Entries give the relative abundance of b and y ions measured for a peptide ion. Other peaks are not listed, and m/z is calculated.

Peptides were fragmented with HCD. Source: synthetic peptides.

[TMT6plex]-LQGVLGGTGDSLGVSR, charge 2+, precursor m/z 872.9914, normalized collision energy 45
```text
> 175.1190, 609 y1
> 262.1510, 170 y2
> 343.2543, 769 b1
> 361.2194, 50 y3
> 418.2408, 150 y4
> 471.3128, 659 b2
> 503.2516, 20 y11^2+
> 528.3343, 869 b3
> 531.3250, 110 y5
> 618.3569, 999 y6
> 627.4027, 619 b4
> 733.3839, 30 y7
> 740.4868, 250 b5
> 790.4053, 50 y8
> 797.5082, 150 b6
> 854.5297, 110 b7
> 891.4531, 20 y9
> 948.4745, 30 y10
> 955.5774, 30 b8
> 1005.4960, 100 y11
> 1012.5989, 20 b9
> 1118.5801, 60 y12
> 1127.6259, 80 b10
> 1217.6484, 20 y13
> 1274.6699, 30 y14
> 1402.7285, 20 y15
```

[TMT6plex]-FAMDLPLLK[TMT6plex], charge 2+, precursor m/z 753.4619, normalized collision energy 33
```text
> 350.2520, 20 y4^2+
> 376.2757, 340 y1
> 377.2386, 260 b1
> 448.2757, 230 b2
> 489.3598, 150 y2
> 579.3162, 150 b3
> 602.4438, 30 y3
> 694.3431, 999 b4
> 699.4966, 719 y4
> 807.4272, 460 b5
> 812.5807, 579 y5
> 904.4800, 40 b6
> 927.6076, 110 y6
> 1017.5640, 90 b7
> 1058.6481, 110 y7
> 1129.6852, 130 y8
> 1130.6481, 110 b8
```

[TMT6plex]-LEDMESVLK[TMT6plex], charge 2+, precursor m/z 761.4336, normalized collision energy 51
```text
> 343.2543, 320 b1
> 376.2757, 230 y1
> 472.2969, 260 b2
> 489.3598, 100 y2
> 587.3238, 999 b3
> 588.4282, 20 y3
> 675.4603, 20 y4
> 718.3643, 150 b4
> 847.4069, 170 b5
> 934.4389, 50 b6
```

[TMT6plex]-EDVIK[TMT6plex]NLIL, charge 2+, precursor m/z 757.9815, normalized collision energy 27
```text
> 359.2128, 40 b1
> 474.2397, 130 b2
> 522.3287, 50 b5^2+
> 573.3082, 30 b3
> 579.3502, 80 b6^2+
> 635.8922, 450 b7^2+
> 686.3922, 40 b4
> 692.4342, 999 b8^2+
> 829.5709, 30 y5
> 942.6549, 40 y6
> 1041.7234, 80 y7
> 1156.7502, 30 y8
```

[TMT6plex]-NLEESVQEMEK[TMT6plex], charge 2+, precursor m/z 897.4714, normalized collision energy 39
```text
> 344.2131, 989 b1
> 376.2757, 999 y1
> 457.2972, 539 b2
> 505.3183, 370 y2
> 586.3398, 659 b3
> 636.3588, 539 y3
> 715.3824, 679 b4
> 765.4014, 330 y4
> 802.4144, 649 b5
> 893.4600, 370 y5
> 901.4828, 270 b6
> 992.5284, 160 y6
> 1029.5414, 170 b7
> 1079.5604, 220 y7
> 1158.5840, 260 b8
> 1208.6030, 130 y8
> 1337.6456, 60 y9
```

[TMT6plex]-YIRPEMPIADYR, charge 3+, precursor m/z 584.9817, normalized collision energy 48
```text
> 175.1190, 380 y1
> 331.7130, 40 b3^2+
> 338.1823, 999 y2
> 380.2394, 20 b4^2+
> 393.2336, 240 b1
> 444.7607, 180 b5^2+
> 453.2092, 10 y3
> 506.3176, 100 b2
> 510.2809, 30 b6^2+
> 524.2463, 20 y4
> 558.8073, 50 b7^2+
> 615.3493, 20 b8^2+
> 637.3304, 20 y5
> 734.3832, 60 y6
> 865.4236, 20 y7
> 888.5141, 30 b5
> 1091.5190, 20 y9
```

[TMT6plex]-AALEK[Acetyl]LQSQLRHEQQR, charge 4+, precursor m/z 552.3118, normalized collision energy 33
```text
> 175.1190, 30 y1
> 301.2073, 20 b1
> 372.2444, 160 b2
> 392.7419, 140 b5^2+
> 427.2230, 20 y6^2+
> 431.2361, 70 y3
> 437.2289, 20 y10^3+
> 474.9235, 40 y11^3+
> 483.7650, 40 y7^2+
> 485.3285, 230 b3
> 531.6254, 50 y12^3+
> 547.7943, 110 y8^2+
> 560.2787, 10 y4
> 591.3104, 509 y9^2+
> 614.3711, 220 b4
> 655.3396, 999 y10^2+
> 697.3376, 20 y5
> 711.8817, 649 y11^2+
> 784.4766, 250 b5
> 796.9344, 160 y12^2+
> 853.4387, 20 y6
> 861.4557, 40 y13^2+
> 897.5607, 40 b6
```

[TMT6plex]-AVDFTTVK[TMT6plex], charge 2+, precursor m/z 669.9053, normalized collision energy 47
```text
> 301.2073, 829 b1
> 376.2757, 470 y1
> 400.2757, 250 b2
> 475.3441, 140 y2
> 515.3027, 999 b3
> 576.3918, 140 y3
> 662.3711, 170 b4
> 677.4395, 60 y4
> 763.4188, 100 b5
> 824.5079, 60 y5
> 864.4664, 40 b6
> 939.5349, 20 y6
> 1038.6033, 10 y7
```

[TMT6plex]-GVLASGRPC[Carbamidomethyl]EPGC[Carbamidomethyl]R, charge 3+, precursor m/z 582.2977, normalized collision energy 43
```text
> 175.1190, 440 y1
> 287.1917, 280 b1
> 386.2601, 639 b2
> 392.1711, 60 y3
> 435.7716, 130 b7^2+
> 438.1786, 90 y7^2+
> 489.2238, 999 y4
> 499.3441, 609 b3
> 564.3133, 60 b9^2+
> 570.3813, 370 b4
> 618.2664, 90 y5
> 628.8346, 140 b10^2+
> 657.4133, 150 b5
> 680.3165, 30 y12^2+
> 705.8717, 70 b12^2+
> 714.4348, 150 b6
> 778.2971, 110 y6
> 875.3499, 430 y7
```

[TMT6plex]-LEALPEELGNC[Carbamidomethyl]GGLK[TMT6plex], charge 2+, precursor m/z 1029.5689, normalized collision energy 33
```text
> 343.2543, 250 b1
> 376.2757, 330 y1
> 472.2969, 490 b2
> 489.3598, 60 y2
> 543.3340, 909 b3
> 546.3813, 80 y3
> 603.4027, 140 y4
> 656.4180, 999 b4
> 701.8635, 50 y11^2+
> 753.4708, 10 b5
> 763.4333, 100 y5
> 877.4763, 50 y6
> 882.5134, 60 b6
> 934.4977, 170 y7
> 1011.5560, 90 b7
> 1047.5818, 100 y8
> 1124.6400, 50 b8
> 1176.6244, 60 y9
> 1181.6615, 20 b9
> 1295.7045, 20 b10
> 1305.6670, 20 y10
> 1402.7197, 380 y11
> 1515.8038, 40 y12
> 1569.7781, 10 b13
> 1586.8409, 30 y13
> 1682.8621, 10 b14
> 1715.8835, 20 y14
```

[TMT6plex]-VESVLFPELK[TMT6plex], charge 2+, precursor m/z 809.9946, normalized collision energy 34
```text
> 329.2386, 330 b1
> 376.2757, 330 y1
> 458.2812, 310 b2
> 489.3598, 280 y2
> 545.3132, 250 b3
> 618.4024, 40 y3
> 644.3817, 410 b4
> 715.4551, 999 y4
> 757.4657, 609 b5
> 862.5236, 350 y5
> 904.5341, 470 b6
> 975.6076, 180 y6
> 1074.6760, 40 y7
> 1130.6295, 50 b8
> 1161.7081, 60 y8
> 1243.7135, 20 b9
> 1290.7506, 70 y9
```

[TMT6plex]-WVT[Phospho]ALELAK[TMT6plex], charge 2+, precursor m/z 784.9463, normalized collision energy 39
```text
> 376.2757, 999 y1
> 416.2495, 669 b1
> 447.3128, 390 y2
> 515.3179, 270 b2
> 560.3969, 250 y3
> 689.4395, 230 y4
> 802.5236, 100 y5
> 873.5607, 230 y6
```